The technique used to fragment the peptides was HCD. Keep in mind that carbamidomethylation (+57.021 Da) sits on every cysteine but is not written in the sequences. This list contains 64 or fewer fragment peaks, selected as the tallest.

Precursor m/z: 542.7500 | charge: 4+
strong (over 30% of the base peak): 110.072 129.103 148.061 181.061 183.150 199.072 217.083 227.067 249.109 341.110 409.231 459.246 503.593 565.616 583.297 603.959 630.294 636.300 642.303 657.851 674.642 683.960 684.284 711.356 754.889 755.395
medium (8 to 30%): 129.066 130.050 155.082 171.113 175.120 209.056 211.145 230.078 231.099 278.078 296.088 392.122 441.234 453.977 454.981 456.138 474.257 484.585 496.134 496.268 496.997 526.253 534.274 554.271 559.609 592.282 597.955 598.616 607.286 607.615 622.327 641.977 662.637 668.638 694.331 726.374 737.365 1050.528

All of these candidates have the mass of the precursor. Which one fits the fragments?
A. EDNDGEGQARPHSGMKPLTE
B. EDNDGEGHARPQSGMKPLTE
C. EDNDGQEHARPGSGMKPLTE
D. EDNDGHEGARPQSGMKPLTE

The answer is B, EDNDGEGHARPQSGMKPLTE. Matches among the b and y ions: 10 for A, 12 for B, 7 for C and 8 for D.

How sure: secure, 99%
Explained peaks: 227.067: b2-H2O; 565.616: y16^3+; 249.109: y2; 148.061: y1; 503.593: y14^3+; 657.851: y12^2+; 110.072: immonium H; 341.110: b3-H2O; 603.959: y17^3+; 459.246: y4; 755.395: y14^2+ isotope; 217.083: a2; 754.889: y14^2+; 484.585: y13^3+; 641.977: y18^3+; 622.327: y11^2+; 726.374: y13^2+; 130.050: y1-H2O; 456.138: b4-H2O; 441.234: y4-H2O; 231.099: y2-H2O